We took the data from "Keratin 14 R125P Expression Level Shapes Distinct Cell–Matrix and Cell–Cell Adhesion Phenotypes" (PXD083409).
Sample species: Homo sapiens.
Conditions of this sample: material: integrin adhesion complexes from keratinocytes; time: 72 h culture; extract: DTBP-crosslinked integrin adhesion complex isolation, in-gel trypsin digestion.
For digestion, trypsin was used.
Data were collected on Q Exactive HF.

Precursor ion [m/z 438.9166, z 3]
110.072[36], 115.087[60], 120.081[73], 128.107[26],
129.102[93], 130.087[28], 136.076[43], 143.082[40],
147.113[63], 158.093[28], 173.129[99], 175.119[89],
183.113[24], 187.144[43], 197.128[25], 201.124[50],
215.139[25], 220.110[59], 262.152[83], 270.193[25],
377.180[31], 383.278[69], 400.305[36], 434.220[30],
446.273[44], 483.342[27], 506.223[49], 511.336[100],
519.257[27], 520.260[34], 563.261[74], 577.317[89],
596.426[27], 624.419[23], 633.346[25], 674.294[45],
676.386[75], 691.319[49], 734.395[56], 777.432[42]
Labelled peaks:
ion	m/z
y1-17	158.09
y1	175.12
b2	270.19
b3	383.28
y3	434.22
a4	483.34
b4	511.34
y4	563.26
a5	596.43
b5	624.42
y5-17	674.29
y5	691.32
Matches:
#1 RLLQLQEQMR | confident
Modifications: none | Chemical formula: C55H99N19O16S | Mass error: +3.2 ppm | Protein match: Desmoplakin (DSP, P15924) | Location: 141-150 | Organism: Homo sapiens | Measured neutral mass: 1313.728 Da | Residues whose order the peaks leave open: R1-L2, Q8-M9